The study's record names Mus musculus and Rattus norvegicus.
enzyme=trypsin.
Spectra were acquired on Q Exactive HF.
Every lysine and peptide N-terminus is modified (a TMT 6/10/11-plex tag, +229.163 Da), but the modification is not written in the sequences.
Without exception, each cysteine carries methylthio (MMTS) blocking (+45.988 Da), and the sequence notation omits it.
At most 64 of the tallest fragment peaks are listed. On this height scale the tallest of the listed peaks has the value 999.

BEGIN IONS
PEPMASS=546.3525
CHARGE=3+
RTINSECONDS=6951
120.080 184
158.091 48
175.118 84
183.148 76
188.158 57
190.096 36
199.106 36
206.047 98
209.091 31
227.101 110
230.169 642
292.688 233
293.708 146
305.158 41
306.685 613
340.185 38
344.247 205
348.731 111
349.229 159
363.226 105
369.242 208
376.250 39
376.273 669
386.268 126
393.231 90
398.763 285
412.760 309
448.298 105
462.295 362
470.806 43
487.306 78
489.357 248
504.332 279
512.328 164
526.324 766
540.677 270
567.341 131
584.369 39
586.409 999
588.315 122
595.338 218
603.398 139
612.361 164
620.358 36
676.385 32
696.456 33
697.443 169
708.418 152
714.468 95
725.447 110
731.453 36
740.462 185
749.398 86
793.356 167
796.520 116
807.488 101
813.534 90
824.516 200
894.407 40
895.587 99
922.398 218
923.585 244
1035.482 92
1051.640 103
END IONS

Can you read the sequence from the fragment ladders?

The neutral mass of the precursor (m/z 546.3525, 3+) is 1636.036 Da.

From a start of water plus a proton (19.018), the y ions read from the C-terminal end:
y1 376.273: +357.255 = K(+229.16)
y2 489.357: +113.084 = L/I
y3 586.409: +97.052 = P
y4 714.468: +128.059 = Q
y5 813.534: +99.066 = V
What is left from the last y ion to MH+: 823.51 = unidentified residues

Series: b; read from: N-terminus; start: a proton (1.007):
b1 386.268: +385.261 = R with the terminal +229.16
b3 612.361: +226.093 = a mass that would fit E + P
b4 725.447: +113.086 = L/I
b5 824.516: +99.069 = V
b6 923.585: +99.069 = V
b7 1051.640: +128.055 = Q
From the last b ion to the whole peptide (MH+, less water): 567.39 = unidentified residues

Reading, N- to C-terminus: R[gap 226.093]LVVQPLK (unresolved stretches are given as masses). L is written for L/I.

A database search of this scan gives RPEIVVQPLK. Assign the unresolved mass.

Gap 226.093 -> PE (226.095)
Peptide mass: 1636.044 Da (calculated).

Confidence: very high
Interpreted peaks: 199.11 PE-CO internal, 209.09 PE-H2O internal, 227.10 PE internal, 230.17 whole tag, 293.71 y3++, 306.69 b3++, 340.19 PEI internal, 363.23 b4++, 376.27 y1, 386.27 b1, 412.76 b5++, 462.30 b6++, 489.36 y2, 526.32 b7++, 540.68 parent-NH3+++, 584.37 a3, 586.41 y3, 595.34 b3-NH3, 612.36 b3, 696.46 y4-H2O, 697.44 y4-NH3, 708.42 b4-NH3, 714.47 y4, 725.45 b4, 796.52 a5, 807.49 b5-NH3, 813.53 y5, 824.52 b5, 895.59 a6, 923.59 b6, 1051.64 b7